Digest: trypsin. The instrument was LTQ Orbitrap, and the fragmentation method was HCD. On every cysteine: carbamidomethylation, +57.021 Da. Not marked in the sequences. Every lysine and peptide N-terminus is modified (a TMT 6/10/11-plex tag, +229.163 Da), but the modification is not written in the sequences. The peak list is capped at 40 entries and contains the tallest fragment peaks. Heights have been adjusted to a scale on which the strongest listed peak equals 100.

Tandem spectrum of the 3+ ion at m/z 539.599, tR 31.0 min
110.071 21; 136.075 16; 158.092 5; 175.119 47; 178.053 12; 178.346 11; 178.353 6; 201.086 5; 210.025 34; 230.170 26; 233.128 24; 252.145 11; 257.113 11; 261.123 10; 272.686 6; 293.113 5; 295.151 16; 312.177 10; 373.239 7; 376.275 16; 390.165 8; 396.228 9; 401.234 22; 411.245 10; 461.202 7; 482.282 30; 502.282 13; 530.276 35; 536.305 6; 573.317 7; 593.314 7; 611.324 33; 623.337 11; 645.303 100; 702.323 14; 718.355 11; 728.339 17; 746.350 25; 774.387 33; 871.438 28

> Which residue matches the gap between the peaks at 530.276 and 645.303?
They sit 115.027 apart, and that matches aspartate (D) (residue mass 115.027).

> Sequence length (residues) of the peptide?
Length: 12 residues.

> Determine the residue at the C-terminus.
That is arginine (R).

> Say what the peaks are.
immonium H = 110.07, immonium Y = 136.08, y1-NH3 = 158.09, y1 = 175.12, internal EA = 201.09, cleaved tag = 230.17, internal PY-CO = 233.13, internal PY = 261.12, internal YE = 293.11, y2-NH3 = 295.15, y2 = 312.18, a2 = 373.24, internal PYE = 390.17, b2 = 401.23, y3 = 411.25, internal PYEA = 461.20, y4 = 482.28, a3 = 502.28, b3 = 530.28, y5-H2O = 593.31, y5 = 611.32, b4 = 645.30, a5 = 718.36, b5-H2O = 728.34, b5 = 746.35, y6 = 774.39, y7 = 871.44

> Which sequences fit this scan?
GNEDTPYEAVHR
Confidence in the match: 99%

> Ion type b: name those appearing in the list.
b2, b3, b4 and b5.